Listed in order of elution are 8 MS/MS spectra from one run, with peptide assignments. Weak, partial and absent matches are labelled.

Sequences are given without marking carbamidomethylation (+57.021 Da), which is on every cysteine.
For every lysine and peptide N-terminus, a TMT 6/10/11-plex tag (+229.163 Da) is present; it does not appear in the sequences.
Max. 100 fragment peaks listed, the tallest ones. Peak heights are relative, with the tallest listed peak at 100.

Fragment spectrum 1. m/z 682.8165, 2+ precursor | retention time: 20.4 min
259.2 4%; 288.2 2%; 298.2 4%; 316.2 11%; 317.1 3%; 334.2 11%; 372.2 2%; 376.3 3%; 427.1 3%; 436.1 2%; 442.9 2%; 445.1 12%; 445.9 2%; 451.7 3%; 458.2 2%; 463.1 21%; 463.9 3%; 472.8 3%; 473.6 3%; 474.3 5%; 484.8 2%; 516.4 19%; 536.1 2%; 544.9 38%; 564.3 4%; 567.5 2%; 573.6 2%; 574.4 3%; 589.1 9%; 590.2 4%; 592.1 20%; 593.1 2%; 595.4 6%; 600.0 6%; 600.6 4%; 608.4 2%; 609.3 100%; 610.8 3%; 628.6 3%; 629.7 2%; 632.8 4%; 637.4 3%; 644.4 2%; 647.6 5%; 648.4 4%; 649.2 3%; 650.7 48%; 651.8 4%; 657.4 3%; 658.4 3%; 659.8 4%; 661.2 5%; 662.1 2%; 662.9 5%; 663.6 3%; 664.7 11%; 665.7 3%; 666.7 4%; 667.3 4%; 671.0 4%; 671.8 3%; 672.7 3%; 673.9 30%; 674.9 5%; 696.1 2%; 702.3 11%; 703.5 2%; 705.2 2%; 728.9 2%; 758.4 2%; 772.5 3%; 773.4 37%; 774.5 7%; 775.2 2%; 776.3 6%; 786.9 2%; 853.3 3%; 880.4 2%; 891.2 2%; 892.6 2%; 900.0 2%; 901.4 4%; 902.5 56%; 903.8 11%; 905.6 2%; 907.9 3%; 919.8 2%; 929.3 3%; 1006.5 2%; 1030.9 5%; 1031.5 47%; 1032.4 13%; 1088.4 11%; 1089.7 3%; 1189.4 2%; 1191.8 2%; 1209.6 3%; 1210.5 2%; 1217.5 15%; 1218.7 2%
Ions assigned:
m/z 334.2: y3
m/z 463.1: y4
m/z 592.1: y5
m/z 776.3: y7
m/z 589.1: b3
m/z 702.3: b4
m/z 773.4: b5
m/z 902.5: b6
m/z 1031.5: b7
m/z 1088.4: b8
m/z 1217.5: b9
m/z 445.1: y4-H2O
m/z 673.9: p-H2O^2
m/z 463.9: y4 13C
m/z 590.2: b3 13C
m/z 593.1: y5 13C
m/z 703.5: b4 13C
m/z 774.5: b5 13C
m/z 1032.4: b7 13C
Top candidate: ETELAEEGEE 0.99
Molecular formula: C53[13C]4H90N11[15N]O26
Bond coverage: 7 of 9
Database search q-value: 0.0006
Protein: Band 4.1-like protein 2 (Epb41l2, O70318)
Residues: 979-988
Protein's organism: Mus musculus
Neutral mass: 1363.618 Da

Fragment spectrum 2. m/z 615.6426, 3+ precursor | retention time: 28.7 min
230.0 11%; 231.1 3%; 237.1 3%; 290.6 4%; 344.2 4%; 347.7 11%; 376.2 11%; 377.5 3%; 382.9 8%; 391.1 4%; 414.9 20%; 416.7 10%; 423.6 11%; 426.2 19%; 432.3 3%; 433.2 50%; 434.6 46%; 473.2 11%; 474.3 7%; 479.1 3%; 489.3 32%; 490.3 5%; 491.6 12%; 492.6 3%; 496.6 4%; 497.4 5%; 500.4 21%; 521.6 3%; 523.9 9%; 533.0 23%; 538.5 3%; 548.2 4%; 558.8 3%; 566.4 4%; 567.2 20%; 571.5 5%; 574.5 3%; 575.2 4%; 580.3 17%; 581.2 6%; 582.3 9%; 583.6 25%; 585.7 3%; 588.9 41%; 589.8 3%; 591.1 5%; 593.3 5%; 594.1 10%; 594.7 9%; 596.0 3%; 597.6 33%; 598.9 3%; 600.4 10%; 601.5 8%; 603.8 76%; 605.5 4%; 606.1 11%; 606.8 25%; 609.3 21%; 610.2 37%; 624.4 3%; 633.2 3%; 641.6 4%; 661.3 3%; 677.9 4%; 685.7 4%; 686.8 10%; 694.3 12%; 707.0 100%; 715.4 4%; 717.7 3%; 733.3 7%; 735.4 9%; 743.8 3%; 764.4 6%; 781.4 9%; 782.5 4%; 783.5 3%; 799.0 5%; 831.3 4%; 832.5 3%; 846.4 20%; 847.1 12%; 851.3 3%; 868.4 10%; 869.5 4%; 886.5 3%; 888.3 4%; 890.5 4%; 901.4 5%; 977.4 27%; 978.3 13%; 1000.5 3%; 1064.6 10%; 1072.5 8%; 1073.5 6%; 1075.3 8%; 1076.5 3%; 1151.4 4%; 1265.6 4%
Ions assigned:
m/z 376.2: y1
m/z 433.2: y2
m/z 580.3: y3
m/z 694.3: y4
m/z 347.7: y4^2
m/z 781.4: y5
m/z 868.4: y6
m/z 434.6: y6^2
m/z 500.4: y7^2
m/z 733.3: b5
m/z 846.4: b6
m/z 423.6: b6^2
m/z 977.4: b7
m/z 489.3: b7^2
m/z 1064.6: b8
m/z 533.0: b8^2
m/z 1151.4: b9
m/z 1265.6: b10
m/z 633.2: b10^2
m/z 707.0: b11^2
m/z 735.4: b12^2
m/z 414.9: b6-H2O^2
m/z 523.9: b8-H2O^2
m/z 567.2: b9-H2O^2
m/z 426.2: y6-NH3^2 or y6-H2O^2
m/z 581.2: y3 13C
m/z 782.5: y5 13C
m/z 869.5: y6 13C
m/z 978.3: b7 13C
Top candidate: SEGETIMSSNM(+15.99)GK 0.99
Molecular formula: C69[13C]8H131N17[15N]2O28S2
Bond coverage: 8 of 12
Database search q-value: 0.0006
Protein: Coatomer subunit delta (Arcn1, Q5XJY5)
Residues: 244-256
Protein's organism: Mus musculus
Neutral mass: 1843.906 Da

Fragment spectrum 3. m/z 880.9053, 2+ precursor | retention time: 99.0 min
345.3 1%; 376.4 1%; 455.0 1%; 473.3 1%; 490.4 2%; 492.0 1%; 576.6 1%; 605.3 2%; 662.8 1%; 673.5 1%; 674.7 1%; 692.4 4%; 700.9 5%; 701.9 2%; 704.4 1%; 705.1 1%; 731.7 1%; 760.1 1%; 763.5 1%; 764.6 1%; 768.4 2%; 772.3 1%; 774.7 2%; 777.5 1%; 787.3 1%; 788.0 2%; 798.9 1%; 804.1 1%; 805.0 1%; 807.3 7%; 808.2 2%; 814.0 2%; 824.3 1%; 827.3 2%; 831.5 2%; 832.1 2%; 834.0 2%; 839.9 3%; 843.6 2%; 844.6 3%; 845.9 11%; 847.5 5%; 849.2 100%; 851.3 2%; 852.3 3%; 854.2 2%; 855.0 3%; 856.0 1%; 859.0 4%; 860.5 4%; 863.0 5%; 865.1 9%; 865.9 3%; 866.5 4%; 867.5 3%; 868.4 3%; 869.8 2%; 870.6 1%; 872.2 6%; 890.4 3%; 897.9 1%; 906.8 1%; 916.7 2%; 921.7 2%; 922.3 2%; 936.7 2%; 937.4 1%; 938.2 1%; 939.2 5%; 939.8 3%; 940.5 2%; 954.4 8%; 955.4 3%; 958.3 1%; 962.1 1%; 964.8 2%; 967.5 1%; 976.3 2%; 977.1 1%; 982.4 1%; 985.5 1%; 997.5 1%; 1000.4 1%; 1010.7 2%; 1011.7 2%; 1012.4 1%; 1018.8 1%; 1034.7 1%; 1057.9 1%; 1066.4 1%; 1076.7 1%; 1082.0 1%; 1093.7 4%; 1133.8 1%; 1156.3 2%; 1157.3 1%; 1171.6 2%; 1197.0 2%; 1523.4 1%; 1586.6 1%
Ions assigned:
m/z 954.4: y8
m/z 692.4: b4
m/z 807.3: b5
m/z 808.2: b5 13C
m/z 955.4: y8 13C
Top candidate: DFLSDMAM(+15.99)SEVDR 0.80; DFLSDM(+15.99)AMSEVDR 0.10
Neutral mass: 1759.796 Da

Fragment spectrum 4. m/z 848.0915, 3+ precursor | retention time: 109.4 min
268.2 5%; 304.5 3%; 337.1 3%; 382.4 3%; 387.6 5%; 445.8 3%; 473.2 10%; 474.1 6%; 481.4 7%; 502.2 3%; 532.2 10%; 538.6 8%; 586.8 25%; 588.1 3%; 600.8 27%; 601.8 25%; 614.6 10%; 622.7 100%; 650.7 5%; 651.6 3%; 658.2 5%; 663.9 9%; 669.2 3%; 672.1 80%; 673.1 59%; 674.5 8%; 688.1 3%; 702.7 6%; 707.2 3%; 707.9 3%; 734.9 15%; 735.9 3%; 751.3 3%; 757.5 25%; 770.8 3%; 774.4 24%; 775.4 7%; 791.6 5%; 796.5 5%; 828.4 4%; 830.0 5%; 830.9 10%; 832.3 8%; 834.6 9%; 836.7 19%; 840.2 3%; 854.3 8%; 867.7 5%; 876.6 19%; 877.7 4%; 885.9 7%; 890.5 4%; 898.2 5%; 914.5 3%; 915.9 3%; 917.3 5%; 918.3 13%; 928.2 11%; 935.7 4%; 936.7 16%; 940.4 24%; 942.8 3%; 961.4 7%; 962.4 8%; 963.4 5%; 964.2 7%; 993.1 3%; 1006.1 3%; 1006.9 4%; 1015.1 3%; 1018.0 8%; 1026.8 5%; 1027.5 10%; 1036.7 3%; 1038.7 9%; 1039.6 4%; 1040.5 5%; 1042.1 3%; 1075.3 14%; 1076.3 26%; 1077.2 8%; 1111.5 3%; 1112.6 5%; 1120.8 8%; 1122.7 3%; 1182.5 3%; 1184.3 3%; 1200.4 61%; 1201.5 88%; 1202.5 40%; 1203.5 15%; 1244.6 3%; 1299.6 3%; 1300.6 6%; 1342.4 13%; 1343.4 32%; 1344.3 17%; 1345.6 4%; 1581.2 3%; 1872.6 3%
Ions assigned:
m/z 532.2: y4
m/z 917.3: y8
m/z 1200.4: y10
m/z 600.8: y10^2
m/z 1299.6: y11
m/z 502.2: b4
m/z 961.4: b8
m/z 1075.3: b9
m/z 586.8: b10^2
m/z 622.7: b11^2
m/z 1342.4: b12
m/z 672.1: b12^2
m/z 1182.5: y10-H2O
m/z 940.4: b17-H2O^2
m/z 1076.3: y20-H2O^2 or y20-NH3^2
Top candidate: GSAGDCLANPAVPWSQGIDIER 0.90
Molecular formula: C106[13C]4H173N30[15N]O36S
Bond coverage: 8 of 21
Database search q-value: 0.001
Neutral mass: 2541.253 Da

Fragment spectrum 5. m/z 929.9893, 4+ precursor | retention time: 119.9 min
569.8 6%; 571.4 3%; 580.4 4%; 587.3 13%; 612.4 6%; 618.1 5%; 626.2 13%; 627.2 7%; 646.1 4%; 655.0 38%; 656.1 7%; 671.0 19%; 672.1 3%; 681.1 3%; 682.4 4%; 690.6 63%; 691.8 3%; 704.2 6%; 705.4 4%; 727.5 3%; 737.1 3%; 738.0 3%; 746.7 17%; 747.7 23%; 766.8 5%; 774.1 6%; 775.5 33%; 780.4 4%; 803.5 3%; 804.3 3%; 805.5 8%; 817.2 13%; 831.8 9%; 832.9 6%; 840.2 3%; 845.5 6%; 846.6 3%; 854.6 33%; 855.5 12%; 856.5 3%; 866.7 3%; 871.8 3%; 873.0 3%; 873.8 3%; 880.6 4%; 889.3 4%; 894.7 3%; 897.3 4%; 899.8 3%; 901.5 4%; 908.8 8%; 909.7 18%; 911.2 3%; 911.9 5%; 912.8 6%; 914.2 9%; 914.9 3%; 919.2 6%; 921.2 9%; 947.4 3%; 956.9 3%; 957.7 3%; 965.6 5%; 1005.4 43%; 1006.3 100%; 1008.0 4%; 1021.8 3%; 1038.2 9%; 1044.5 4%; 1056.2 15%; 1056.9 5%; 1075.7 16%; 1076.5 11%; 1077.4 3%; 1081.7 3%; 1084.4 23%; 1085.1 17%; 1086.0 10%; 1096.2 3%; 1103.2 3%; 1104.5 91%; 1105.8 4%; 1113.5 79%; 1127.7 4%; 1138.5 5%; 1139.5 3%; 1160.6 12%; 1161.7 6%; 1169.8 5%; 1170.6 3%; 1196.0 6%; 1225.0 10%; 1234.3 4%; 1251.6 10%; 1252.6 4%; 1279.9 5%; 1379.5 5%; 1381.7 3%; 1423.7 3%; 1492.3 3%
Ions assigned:
m/z 587.3: y3
m/z 671.0: y17^3
m/z 1056.2: y18^2
m/z 1084.4: y19^2
m/z 1113.5: y20^2
m/z 704.2: b5
m/z 1138.5: b9
m/z 1251.6: b10
m/z 626.2: b10^2
m/z 655.0: b11^2
m/z 1379.5: b12
m/z 690.6: b12^2
m/z 775.5: b14^2
m/z 854.6: b16^2
m/z 1075.7: y19-H2O^2
m/z 1160.6: y21-H2O^2
m/z 1005.4: y7 or y17^2
m/z 1139.5: b9 13C
m/z 1252.6: b10 13C
Top candidate: FGQAATM(+15.99)EGIGAIGGTPPAFNRPAPGAEFAPNK 0.99
Molecular formula: C161[13C]8H260N42[15N]2O48S
Bond coverage: 10 of 32
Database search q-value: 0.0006
Protein: Non-POU domain-containing octamer-binding protein (Nono, Q99K48)
Residues: 437-469
Protein's organism: Mus musculus
Neutral mass: 3715.928 Da

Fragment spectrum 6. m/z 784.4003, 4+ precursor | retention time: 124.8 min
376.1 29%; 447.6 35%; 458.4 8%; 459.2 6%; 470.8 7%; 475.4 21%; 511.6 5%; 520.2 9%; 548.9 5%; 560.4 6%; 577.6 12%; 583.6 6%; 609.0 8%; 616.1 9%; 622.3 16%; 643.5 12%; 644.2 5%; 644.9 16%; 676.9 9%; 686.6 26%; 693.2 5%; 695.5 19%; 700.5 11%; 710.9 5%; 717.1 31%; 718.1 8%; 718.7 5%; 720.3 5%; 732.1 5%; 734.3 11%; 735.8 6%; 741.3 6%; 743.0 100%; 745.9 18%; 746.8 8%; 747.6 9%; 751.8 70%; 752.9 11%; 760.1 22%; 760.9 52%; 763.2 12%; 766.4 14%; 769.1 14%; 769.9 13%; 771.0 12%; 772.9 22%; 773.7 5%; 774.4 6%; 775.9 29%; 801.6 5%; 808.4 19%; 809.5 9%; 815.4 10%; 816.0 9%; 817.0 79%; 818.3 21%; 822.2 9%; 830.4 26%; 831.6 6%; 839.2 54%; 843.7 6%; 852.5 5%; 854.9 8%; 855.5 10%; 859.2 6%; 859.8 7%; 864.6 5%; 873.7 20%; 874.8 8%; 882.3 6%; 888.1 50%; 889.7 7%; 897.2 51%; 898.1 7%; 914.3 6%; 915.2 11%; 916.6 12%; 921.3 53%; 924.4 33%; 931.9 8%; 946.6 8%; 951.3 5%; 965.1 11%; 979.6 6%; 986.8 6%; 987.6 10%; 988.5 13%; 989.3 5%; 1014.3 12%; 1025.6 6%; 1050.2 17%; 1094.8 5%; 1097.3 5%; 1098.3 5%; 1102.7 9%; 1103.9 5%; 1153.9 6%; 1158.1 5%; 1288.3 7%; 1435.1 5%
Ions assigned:
m/z 376.1: y1
m/z 447.6: y2
m/z 560.4: y3
m/z 470.8: y6^2
m/z 520.2: y7^2
m/z 643.5: y9^2
m/z 817.0: y12^2
m/z 924.4: y14^2
m/z 988.5: y16^2
m/z 1102.7: y18^2
m/z 769.1: y19^3
m/z 616.1: b4
m/z 830.4: b6
m/z 695.5: b12^2
m/z 751.8: b13^2
m/z 686.6: b12-H2O^2
m/z 743.0: b13-H2O^2
m/z 916.6: b16-H2O^2
m/z 717.1: b5 or y10^2
m/z 873.7: y13^2 or y22^3
m/z 831.6: b6 13C
Top candidate: DGDVTITNDGATILSM(+15.99)MDVDHQIAK 0.70; DGDVTITNDGATILSMM(+15.99)DVDHQIAK 0.25
Protein: T-complex protein 1 subunit epsilon (Cct5, P80316)
Residues: 65-89
Protein's organism: Mus musculus
Neutral mass: 3133.572 Da

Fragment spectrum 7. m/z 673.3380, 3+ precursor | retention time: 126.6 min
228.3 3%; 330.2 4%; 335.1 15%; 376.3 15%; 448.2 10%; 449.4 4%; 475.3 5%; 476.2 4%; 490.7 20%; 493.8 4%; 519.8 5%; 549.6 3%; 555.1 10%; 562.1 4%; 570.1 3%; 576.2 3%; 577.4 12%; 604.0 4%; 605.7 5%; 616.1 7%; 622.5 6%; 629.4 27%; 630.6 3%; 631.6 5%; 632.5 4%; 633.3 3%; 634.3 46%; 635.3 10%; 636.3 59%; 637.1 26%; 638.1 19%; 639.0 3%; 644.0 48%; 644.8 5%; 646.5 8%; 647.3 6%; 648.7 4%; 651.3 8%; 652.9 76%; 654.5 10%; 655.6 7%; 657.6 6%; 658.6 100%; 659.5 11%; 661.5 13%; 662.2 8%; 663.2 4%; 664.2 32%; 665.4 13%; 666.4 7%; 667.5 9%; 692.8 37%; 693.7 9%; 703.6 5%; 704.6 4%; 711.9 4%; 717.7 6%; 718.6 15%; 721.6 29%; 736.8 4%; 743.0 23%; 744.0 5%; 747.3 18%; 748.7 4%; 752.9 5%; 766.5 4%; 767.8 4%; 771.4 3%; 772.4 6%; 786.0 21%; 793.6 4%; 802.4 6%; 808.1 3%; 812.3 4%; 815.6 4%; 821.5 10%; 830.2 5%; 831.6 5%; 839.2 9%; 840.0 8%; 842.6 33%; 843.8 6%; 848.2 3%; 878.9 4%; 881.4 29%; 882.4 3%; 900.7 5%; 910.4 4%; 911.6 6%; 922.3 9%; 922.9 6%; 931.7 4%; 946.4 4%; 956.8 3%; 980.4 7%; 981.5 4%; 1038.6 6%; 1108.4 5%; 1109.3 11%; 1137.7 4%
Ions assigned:
m/z 335.1: y2
m/z 448.2: y3
m/z 577.4: y4
m/z 634.3: y5
m/z 747.3: y6
m/z 910.4: y7
m/z 519.8: y8^2
m/z 881.4: b5
m/z 980.4: b6
m/z 490.7: b6^2
m/z 555.1: b7^2
m/z 636.3: b8^2
m/z 692.8: b9^2
m/z 721.6: b10^2
m/z 786.0: b11^2
m/z 842.6: b12^2
m/z 922.3: b13^2
m/z 449.4: y3 13C
m/z 635.3: y5 13C
m/z 882.4: b5 13C
m/z 981.5: b6 13C
Top candidate: YNCTIVQYIGELCR 0.90
Molecular formula: C85[13C]4H141N22[15N]O26S2
Bond coverage: 9 of 13
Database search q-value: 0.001
Neutral mass: 2016.992 Da

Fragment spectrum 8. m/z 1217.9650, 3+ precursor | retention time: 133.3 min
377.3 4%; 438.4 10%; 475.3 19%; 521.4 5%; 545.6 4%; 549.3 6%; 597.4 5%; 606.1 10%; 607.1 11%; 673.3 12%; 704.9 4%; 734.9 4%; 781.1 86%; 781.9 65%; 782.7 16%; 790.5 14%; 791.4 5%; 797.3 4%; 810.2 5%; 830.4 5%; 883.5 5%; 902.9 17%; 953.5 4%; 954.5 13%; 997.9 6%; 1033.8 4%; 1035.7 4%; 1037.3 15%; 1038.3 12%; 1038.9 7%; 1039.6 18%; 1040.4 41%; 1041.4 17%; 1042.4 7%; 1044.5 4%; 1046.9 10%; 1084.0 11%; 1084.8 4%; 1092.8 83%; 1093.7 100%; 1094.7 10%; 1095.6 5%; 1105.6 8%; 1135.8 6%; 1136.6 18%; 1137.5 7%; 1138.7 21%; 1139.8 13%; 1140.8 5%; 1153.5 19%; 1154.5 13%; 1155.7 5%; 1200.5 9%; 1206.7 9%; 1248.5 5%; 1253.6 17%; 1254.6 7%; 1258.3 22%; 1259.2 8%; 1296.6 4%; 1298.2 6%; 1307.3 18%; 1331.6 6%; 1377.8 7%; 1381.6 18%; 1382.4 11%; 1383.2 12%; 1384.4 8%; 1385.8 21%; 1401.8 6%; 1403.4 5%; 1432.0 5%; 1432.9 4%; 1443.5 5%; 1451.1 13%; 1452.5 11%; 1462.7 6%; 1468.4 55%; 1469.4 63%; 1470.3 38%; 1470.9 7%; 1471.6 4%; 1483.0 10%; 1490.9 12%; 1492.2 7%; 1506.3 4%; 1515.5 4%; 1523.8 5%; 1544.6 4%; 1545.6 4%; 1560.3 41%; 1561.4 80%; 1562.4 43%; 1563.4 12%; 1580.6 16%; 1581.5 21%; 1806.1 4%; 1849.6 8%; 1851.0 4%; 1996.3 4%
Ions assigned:
m/z 475.3: y4
m/z 790.5: y7
m/z 1040.4: y9
m/z 1153.5: y10
m/z 781.1: y15^2
m/z 830.4: y16^2
m/z 902.9: y18^2
m/z 1092.8: y22^2
m/z 1307.3: y26^2
m/z 673.3: b5
m/z 883.5: b7
m/z 1039.6: b9
m/z 1138.7: b10
m/z 1253.6: b11
m/z 1381.6: b12
m/z 1046.9: b20^2
m/z 1523.8: b30-H2O^2
m/z 1084.0: y22-NH3^2 or y22-H2O^2
m/z 1200.5: b24^2 or y24^2
m/z 791.4: y7 13C
m/z 1041.4: y9 13C
m/z 1139.8: b10 13C
m/z 1154.5: y10 13C
m/z 1254.6: b11 13C
Top candidate: SLDGAPIGVVDQSPPGEGSVPGPGVISYTTIQDGR 0.99
Molecular formula: C156[13C]4H256N41[15N]O55
Bond coverage: 14 of 34
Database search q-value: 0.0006
Protein: Band 4.1-like protein 2 (Epb41l2, O70318)
Residues: 543-577
Protein's organism: Mus musculus
Neutral mass: 3650.873 Da

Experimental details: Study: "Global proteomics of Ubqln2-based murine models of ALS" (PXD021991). The study covers Homo sapiens and Mus musculus. Conditions of this sample: material: hippocampus; tmt channels: Ubqln2 knockout and wild type littermates mixed; method: TMT10-plex SPS-MS3, Orbitrap Fusion; fraction: 2. Protease used: trypsin. Fragmentation mode: CID. Fragments were measured at unit resolution, so match them within 0.5 m/z.